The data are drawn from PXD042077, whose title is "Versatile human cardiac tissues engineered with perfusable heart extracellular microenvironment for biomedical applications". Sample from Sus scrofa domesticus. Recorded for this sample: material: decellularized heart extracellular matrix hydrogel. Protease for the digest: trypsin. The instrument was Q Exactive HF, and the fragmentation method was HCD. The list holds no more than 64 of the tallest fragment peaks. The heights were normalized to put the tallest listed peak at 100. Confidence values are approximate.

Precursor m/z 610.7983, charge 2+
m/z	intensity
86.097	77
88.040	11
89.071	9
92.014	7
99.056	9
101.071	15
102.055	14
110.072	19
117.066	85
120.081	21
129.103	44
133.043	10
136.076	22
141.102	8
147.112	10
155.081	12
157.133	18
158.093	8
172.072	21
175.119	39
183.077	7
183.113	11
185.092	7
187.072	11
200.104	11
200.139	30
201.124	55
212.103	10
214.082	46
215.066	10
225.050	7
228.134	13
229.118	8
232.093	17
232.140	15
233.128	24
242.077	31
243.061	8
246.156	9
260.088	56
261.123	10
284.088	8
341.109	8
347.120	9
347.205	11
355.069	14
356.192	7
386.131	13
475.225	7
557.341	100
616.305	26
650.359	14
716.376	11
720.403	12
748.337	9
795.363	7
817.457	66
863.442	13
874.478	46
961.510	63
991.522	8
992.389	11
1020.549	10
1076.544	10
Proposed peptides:
  (+57.02)-SDSGPYPLTAR: likely, 80%
  something else: long shot, 20%
Neutral mass: 1219.582 Da
Matched peaks:
| m/z | ion |
|---|---|
| 175.119 | y1 |
| 246.156 | y2 |
| 347.205 | y3 |
| 557.341 | y5 |
| 720.403 | y6 |
| 817.457 | y7 |
| 874.478 | y8 |
| 961.510 | y9 |
| 1076.544 | y10 |
| 260.088 | b2 |
| 347.120 | b3 |
| 158.093 | y1-NH3 |
| 242.077 | b2-H2O |
| 386.131 | b4-H2O |
| 117.066 | a1 |
| 232.093 | a2 |
| 155.081 | internal GP |
| 233.128 | internal PY-CO |
| 261.123 | internal PY |
| 86.097 | imm. L/I |
| 88.040 | imm. D |
| 136.076 | imm. Y |